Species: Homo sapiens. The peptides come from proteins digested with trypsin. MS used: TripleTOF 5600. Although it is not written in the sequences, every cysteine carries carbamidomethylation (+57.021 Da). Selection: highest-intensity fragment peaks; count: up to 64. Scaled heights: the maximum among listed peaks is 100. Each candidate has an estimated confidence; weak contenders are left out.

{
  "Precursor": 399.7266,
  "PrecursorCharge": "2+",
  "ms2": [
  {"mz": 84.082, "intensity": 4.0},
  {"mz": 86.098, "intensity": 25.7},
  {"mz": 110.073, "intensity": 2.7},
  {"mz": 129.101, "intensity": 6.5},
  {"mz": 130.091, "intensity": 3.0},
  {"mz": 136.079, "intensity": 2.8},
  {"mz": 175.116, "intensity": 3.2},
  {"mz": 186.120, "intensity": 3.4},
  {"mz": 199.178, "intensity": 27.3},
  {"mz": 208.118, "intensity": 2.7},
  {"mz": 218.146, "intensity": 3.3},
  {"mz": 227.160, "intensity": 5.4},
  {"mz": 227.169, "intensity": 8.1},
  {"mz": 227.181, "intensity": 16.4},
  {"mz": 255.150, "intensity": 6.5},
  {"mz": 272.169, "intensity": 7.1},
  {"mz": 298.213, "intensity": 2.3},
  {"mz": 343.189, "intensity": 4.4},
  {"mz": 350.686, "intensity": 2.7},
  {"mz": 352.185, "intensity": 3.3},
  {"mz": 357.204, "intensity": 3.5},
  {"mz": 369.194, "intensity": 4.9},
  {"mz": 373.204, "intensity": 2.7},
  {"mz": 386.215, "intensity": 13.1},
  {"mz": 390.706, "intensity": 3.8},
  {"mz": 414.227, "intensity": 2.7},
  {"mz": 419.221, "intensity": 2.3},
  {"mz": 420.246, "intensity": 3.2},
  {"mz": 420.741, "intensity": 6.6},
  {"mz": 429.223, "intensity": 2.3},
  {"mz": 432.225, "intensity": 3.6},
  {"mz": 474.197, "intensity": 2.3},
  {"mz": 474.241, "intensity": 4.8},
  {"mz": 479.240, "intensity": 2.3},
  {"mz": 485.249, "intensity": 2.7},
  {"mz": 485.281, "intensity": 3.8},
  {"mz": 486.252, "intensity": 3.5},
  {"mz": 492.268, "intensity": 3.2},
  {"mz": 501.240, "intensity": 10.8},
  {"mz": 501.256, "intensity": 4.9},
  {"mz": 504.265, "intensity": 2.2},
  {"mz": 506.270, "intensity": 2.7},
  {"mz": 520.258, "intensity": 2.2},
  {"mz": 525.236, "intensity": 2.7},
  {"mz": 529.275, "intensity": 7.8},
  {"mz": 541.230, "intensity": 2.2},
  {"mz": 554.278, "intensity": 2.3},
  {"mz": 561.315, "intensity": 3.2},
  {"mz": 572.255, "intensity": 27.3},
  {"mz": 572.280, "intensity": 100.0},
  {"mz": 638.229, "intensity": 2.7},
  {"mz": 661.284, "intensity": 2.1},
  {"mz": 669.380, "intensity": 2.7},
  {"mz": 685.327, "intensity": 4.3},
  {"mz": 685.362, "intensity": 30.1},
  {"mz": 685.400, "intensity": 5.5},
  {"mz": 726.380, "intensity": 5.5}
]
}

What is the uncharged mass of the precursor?
Neutral mass: 797.439 Da; formula: (m/z − 1.00728) × 2.

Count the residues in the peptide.
7 residues long.

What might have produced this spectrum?
1. ILADNPR (99%)

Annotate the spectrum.
86.098 immonium L/I
175.116 y1
199.178 a2
255.150 y2-NH3
272.169 y2
298.213 b3
343.189 y6(2+)
369.194 y3-NH3
386.215 y3
501.240 y4
554.278 y5-H2O
572.280 y5
685.362 y6

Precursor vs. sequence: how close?
Theoretical m/z 399.7271; mass error -1.1 ppm.

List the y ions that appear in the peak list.
y1, y2, y3, y4, y5 and y6.

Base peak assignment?
Ion y5 is the peak at m/z 572.280: the last 5 residues (ADNPR), charge 1+.

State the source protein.
Enoyl-CoA delta isomerase 1, mitochondrial (ECI1, P42126), residues 165 to 171.